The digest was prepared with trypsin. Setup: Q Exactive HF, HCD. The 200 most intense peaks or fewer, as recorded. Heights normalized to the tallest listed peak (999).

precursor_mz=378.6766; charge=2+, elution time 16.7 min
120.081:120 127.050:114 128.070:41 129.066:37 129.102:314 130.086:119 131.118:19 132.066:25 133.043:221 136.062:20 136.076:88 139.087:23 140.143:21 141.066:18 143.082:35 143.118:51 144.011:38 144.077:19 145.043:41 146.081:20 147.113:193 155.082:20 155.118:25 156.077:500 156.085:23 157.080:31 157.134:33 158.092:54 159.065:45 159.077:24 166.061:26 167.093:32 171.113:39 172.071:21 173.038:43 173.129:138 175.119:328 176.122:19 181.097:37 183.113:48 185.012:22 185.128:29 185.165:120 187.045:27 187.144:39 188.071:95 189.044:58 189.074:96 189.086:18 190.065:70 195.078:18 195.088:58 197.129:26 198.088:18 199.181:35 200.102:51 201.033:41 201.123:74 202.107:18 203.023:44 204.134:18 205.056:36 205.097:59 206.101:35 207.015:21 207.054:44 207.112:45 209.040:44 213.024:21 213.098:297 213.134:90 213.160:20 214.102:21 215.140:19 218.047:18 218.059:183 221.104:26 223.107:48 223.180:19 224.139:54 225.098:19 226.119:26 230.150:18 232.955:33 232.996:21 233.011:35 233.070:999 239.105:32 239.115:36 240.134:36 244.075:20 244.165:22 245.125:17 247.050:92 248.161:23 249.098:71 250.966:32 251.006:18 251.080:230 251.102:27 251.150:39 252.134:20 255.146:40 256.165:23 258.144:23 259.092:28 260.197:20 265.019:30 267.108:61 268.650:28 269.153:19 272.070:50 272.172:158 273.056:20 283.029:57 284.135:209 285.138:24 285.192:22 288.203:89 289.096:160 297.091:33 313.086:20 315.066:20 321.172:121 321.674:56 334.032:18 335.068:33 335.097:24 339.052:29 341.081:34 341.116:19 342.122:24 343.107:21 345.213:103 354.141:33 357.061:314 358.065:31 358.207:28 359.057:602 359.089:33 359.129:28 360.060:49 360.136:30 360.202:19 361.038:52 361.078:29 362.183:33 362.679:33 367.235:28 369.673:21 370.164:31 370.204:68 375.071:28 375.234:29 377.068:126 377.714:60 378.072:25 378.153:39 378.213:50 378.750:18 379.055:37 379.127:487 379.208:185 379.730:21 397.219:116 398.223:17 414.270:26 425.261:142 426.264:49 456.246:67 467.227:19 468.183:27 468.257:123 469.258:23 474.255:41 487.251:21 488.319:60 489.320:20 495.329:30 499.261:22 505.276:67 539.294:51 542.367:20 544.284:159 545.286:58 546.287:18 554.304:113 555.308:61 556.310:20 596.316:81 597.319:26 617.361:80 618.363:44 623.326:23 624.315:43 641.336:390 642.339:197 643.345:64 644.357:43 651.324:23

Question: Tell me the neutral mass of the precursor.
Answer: The m/z less the proton mass (1.00728), all multiplied by 2, is 755.339 Da.

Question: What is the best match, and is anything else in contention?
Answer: C(cam)GAALAGH (confidence 99%)

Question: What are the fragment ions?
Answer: a1 at 133.043, y1 at 156.077, y1 isotope at 157.080, a2 at 190.065, y2-H2O at 195.088, int(GAA) at 200.102, y2 at 213.098, y2 isotope at 214.102, b2 at 218.059, int(AAL) at 256.165, y3 at 284.135, y3 isotope at 285.138, b3 at 289.096, b4-H2O at 342.122, b4 at 360.136, prec-H2O++ at 369.673, prec-NH3++ at 370.164, y4-H2O at 379.208, y4 at 397.219, y4 isotope at 398.223, y5 at 468.257, y5 isotope at 469.258, y6 at 539.294, y7 at 596.316, y7 isotope at 597.319